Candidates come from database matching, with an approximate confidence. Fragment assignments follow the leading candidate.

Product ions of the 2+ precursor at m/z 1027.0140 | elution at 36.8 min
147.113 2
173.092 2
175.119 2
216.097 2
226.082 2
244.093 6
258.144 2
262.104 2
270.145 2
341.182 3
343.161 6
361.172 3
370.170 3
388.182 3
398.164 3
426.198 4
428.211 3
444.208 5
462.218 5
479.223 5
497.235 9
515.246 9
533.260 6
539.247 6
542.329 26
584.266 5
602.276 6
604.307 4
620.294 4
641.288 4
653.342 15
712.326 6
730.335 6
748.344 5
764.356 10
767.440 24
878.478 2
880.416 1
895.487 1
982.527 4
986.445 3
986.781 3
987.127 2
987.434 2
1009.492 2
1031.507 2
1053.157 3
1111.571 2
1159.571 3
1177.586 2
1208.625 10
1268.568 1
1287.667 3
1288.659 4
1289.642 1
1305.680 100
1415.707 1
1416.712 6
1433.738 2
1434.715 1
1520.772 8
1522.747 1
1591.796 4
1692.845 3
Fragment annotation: 147.113 = y1 +K | 542.329 = y5 | 767.440 = y7 +PQ | 895.487 = y8 +Q | 982.527 = y9 +S | 1111.571 = y10 +E | 1208.625 = y11 +P | 1305.680 = y12 +P | 653.342 = y12++ | 1433.738 = y13 +Q | 1520.772 = y14 +S | 1591.796 = y15 +A | 1692.845 = y16 +T | 262.104 = b3 +SSS | 361.172 = b4 +V | 462.218 = b5 +T | 533.260 = b6 +A | 620.294 = b7 +S | 748.344 = b8 +Q | 258.144 = y2-NH3 | 878.478 = y8-NH3 | 1287.667 = y12-H2O | 1288.659 = y12-NH3 | 1415.707 = y13-H2O | 1416.712 = y13-NH3 | 244.093 = b3-H2O | 343.161 = b4-H2O | 444.208 = b5-H2O | 515.246 = b6-H2O | 602.276 = b7-H2O | 730.335 = b8-H2O | 1268.568 = b13-H2O | 173.092 = TA internal | 216.097 = SQ internal | 388.182 = TASQ internal | 539.247 = PPESQ internal
Sequence: SSSVTASQPPESQPQPGLQK [0.99]
Modifications: none
Molecular formula: C86H141N25O33
Theoretical neutral mass: 2052.0124 Da
Explained intensity: 76%
Stretches of unproven order: P14-Q15, P16-Q19

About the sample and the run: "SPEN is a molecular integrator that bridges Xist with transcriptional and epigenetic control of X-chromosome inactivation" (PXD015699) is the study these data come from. Source organism: Mus musculus. Proteolysis was carried out with trypsin. Fragmentation by HCD; spectra measured on Q Exactive HF-X.